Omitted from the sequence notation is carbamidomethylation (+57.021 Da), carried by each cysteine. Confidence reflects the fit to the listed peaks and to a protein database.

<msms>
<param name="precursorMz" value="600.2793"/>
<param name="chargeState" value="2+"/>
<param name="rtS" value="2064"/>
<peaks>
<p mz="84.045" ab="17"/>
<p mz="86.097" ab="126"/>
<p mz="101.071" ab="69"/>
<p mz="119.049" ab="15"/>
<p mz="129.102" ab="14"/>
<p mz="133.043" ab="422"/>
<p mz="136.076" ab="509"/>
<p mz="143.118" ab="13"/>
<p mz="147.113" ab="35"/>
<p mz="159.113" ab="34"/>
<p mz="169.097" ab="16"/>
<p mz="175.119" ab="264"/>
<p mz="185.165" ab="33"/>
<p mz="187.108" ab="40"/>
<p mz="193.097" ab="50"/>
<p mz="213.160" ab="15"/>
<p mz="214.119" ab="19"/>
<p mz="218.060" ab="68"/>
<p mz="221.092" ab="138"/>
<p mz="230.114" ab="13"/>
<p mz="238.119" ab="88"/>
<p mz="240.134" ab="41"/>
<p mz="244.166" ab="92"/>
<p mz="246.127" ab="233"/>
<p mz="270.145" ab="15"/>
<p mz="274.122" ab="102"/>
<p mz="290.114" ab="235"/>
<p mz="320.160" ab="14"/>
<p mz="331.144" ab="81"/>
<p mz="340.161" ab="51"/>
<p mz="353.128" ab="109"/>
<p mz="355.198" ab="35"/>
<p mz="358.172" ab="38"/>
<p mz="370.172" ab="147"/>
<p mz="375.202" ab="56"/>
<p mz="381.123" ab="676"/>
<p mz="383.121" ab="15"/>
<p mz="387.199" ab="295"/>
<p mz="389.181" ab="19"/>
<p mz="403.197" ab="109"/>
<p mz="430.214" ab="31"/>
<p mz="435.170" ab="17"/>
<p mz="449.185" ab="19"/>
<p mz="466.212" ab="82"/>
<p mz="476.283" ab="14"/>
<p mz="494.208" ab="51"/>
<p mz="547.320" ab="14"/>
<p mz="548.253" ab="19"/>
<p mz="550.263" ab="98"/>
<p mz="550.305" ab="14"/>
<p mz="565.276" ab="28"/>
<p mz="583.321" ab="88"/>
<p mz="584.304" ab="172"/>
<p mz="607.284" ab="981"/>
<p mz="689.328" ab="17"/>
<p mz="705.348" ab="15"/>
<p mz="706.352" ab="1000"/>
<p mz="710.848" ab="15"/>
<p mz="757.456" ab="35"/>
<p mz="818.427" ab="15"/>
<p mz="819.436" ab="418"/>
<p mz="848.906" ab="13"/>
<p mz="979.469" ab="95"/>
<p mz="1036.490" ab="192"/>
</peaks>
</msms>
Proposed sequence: YGCIVGYPDR
Confidence in the match: fairly confident, 90%
Competing matches: YGCLVGYPDR [doubtful, 5%]
Molecular formula: C53H78N14O16S
Calculated mass: 1198.5441 Da
Precursor mass error: -0.0 ppm
Matched intensity: 80%
Backbone bonds with an ion: 8 of 9
Peak labels for the leading candidate: y6 (706.352) | y5 (607.284) | b3 (381.123) | imm(Y) (136.076) | imm(C(cam)) (133.043) | y7 (819.436) | y3 (387.199) | y1 (175.119) | internal-CI-28 (246.127) | y9 (1036.490) | y3-17 (370.172) | b2 (221.092) | imm(L/I) (86.097) | a3 (353.128) | internal-CI (274.122) | y4 (550.263) | y8 (979.469) | a4 (466.212) | internal-GCI (331.144) | internal-GC (218.060) | b4 (494.208) | a2 (193.097) | internal-IV-28 (185.165) | internal-GCIV (430.214) | y6-17 (689.328) | internal-IV (213.160) | internal-VGY (320.160)

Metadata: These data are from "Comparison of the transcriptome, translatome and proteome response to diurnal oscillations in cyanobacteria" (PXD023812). The sample was taken from Synechocystis sp. PCC 6803 substr. GT-I. The sample: strain: PCC 6803 substrain GT-I; material: cells; medium: BG-11; setting: turbidostat photobioreactor, artificial day-night light regime, 7% CO2. Proteins were digested with trypsin. For these measurements the instrument was Q Exactive HF and fragmentation was done by HCD.